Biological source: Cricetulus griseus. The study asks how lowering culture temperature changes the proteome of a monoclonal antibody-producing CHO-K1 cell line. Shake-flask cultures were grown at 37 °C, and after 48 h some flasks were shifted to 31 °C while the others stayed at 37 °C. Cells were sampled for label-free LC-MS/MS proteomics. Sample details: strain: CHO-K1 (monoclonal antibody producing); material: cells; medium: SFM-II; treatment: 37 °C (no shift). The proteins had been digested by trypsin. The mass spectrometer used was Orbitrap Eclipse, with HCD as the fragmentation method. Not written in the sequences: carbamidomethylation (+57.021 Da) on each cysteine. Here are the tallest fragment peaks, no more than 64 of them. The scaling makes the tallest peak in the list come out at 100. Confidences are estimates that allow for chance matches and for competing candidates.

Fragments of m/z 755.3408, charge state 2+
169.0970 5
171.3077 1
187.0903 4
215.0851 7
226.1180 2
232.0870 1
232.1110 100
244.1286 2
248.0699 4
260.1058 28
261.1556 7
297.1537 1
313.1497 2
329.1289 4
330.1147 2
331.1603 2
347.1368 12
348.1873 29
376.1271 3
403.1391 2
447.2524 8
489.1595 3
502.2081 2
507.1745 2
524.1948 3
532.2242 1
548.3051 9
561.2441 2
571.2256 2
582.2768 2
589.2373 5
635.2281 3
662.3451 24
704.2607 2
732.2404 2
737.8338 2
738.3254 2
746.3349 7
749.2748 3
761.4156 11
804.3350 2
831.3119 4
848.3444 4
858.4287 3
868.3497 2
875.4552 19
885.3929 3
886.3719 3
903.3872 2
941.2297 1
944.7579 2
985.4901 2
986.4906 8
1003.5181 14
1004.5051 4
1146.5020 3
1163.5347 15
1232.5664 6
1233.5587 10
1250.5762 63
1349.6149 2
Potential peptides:
  CVSCQNVNTVSNK: 0.99
PTMs: only the fixed ones
Theoretical neutral mass: 1508.6712 Da
Intensity explained: 86%
Bonds covered: 10 of 12
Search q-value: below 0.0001
Order not fixed by the main ion series: C1-V2, N12-K13
Fragment ions: 261.1556 = y_2, 348.1873 = y_3, 447.2524 = y_4, 548.3051 = y_5, 662.3451 = y_6, 761.4156 = y_7, 875.4552 = y_8, 1003.5181 = y_9, 1163.5347 = y_10, 582.2768 = y_10^2, 1250.5762 = y_11, 260.1058 = b_2, 347.1368 = b_3, 507.1745 = b_4, 635.2281 = b_5, 749.2748 = b_6, 848.3444 = b_7, 244.1286 = y_2-17, 331.1603 = y_3-17, 858.4287 = y_8-17, 986.4906 = y_9-17, 1232.5664 = y_11-18, 1233.5587 = y_11-17, 329.1289 = b_3-18, 489.1595 = b_4-18, 732.2404 = b_6-17, 831.3119 = b_7-17, 232.1110 = a_2, 746.3349 = parent-18^2, 248.0699 = internal SC, 376.1271 = internal SCQ, 403.1391 = internal CQN, 502.2081 = internal CQNV